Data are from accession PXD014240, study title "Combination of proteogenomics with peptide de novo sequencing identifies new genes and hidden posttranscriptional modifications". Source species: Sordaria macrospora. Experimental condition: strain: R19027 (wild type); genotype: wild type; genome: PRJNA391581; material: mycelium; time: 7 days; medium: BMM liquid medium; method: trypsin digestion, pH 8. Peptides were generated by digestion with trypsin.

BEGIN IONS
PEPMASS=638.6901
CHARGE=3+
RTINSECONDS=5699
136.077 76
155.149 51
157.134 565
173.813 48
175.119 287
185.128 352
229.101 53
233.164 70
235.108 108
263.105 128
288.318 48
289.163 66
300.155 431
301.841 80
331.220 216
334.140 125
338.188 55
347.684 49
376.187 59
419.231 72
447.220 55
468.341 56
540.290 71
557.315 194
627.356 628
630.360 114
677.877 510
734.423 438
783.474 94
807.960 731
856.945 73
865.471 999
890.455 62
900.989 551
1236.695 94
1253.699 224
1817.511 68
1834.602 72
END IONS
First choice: IADFLTPMLELIPERR
Certainty: 99%
Modified residues: none; Monoisotopic mass: 1913.0445 Da; Precursor mass error: +2.1 ppm; Explained intensity: 86%; Taxon: Sordaria macrospora
Peak annotations:
m/z 157.13: a2
m/z 175.12: y1
m/z 185.13: b2
m/z 229.10: internal PM
m/z 300.16: b3
m/z 331.22: y2
m/z 334.14: internal ADF
m/z 376.19: internal DFL
m/z 419.23: a4
m/z 447.22: b4
m/z 540.29: y4-NH3
m/z 557.32: y4
m/z 627.36: y10^2
m/z 677.88: y11^2
m/z 734.42: y12^2
m/z 783.47: y6
m/z 807.96: y13^2
m/z 856.95: y14-NH3^2
m/z 865.47: y14^2
m/z 900.99: y15^2
m/z 1236.70: y10-NH3
m/z 1253.70: y10